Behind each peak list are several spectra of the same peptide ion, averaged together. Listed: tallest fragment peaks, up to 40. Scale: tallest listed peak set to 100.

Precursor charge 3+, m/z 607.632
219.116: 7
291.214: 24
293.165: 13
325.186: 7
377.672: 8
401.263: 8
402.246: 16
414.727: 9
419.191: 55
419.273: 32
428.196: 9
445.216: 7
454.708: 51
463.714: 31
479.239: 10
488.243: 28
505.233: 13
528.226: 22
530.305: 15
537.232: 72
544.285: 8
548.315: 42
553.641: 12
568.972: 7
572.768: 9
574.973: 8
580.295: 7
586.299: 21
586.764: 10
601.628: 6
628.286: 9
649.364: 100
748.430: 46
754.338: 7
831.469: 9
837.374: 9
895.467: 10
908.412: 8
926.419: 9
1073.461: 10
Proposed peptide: (itraq4)-RNS(ph)TATAM(ox)VTEQK(itraq4)
Probability correct: 0.60
Lower-ranked matches: (itraq4)-RNST(ph)ATAM(ox)VTEQK(itraq4) - 0.40
Too few site-determining ions to place the modification firmly.
Assigned peaks (top candidate): 291.214 (y1); 419.273 (y2); 548.315 (y3); 649.364 (y4); 325.186 (y4(2+)); 748.430 (y5); 895.467 (y6); 754.338 (b5); 377.672 (b5(2+)); 428.196 (b6(2+)); 926.419 (b7); 463.714 (b7(2+)); 1073.461 (b8); 537.232 (b8(2+)); 586.764 (b9(2+)); 401.263 (y2-H2O); 402.246 (y2-NH3); 530.305 (y3-H2O); 831.469 (y6-CH4SO); 293.165 (b4-H3PO4(2+)); 837.374 (b6-H2O); 419.191 (b6-H2O(2+)); 908.412 (b7-H2O); 414.727 (b7-H3PO4(2+)); 454.708 (b7-H2O(2+)); 488.243 (b8-H3PO4(2+)); 528.226 (b8-H2O(2+)); 628.286 (b10-H2O(2+)); 574.973 (parent-H3PO4(3+)); 586.299 (parent-CH4SO(3+)); 601.628 (parent-H2O(3+))

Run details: Material from Mus musculus was analysed. Fragmentation was done with HCD.